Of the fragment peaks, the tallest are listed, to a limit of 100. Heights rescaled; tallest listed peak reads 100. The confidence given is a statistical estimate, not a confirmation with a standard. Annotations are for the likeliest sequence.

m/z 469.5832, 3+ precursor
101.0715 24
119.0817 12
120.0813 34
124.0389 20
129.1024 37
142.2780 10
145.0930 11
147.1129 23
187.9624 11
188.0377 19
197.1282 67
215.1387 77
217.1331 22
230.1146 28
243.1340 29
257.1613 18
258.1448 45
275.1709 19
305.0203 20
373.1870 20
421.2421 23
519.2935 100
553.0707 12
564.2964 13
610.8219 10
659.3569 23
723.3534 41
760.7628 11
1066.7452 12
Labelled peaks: 147.11 [y1], 275.17 [y2], 519.29 [y4], 723.35 [y6], 243.13 [b2], 129.10 [y1-H2O], 257.16 [y2-H2O], 258.14 [y2-NH3], 215.14 [a2], 230.11 [int. TQ], 373.19 [int. PFQ], 101.07 [immonium Q], 120.08 [immonium F]
Candidate sequences:
#1 ELLTQVGM[Oxidation]PFQK [90%]
Mods: oxidation on M8; Molecular formula: C63H103N15O19S; Calculated monoisotopic mass: 1405.7275 Da; Intensity explained: 63%; Cleavages seen: 5 of 11; Protein match: Large ribosomal subunit protein uL5 (rplE, P12877); Organism: Bacillus subtilis; Order taken from the database: E1-L2, L3-V6, G7-M8, P9-F10

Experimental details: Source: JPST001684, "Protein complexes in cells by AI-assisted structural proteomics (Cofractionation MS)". Sample source (organism): Bacillus subtilis subsp. subtilis str. 168. The sample: strain: 168. Digested with trypsin. Instrument of acquisition: Q Exactive.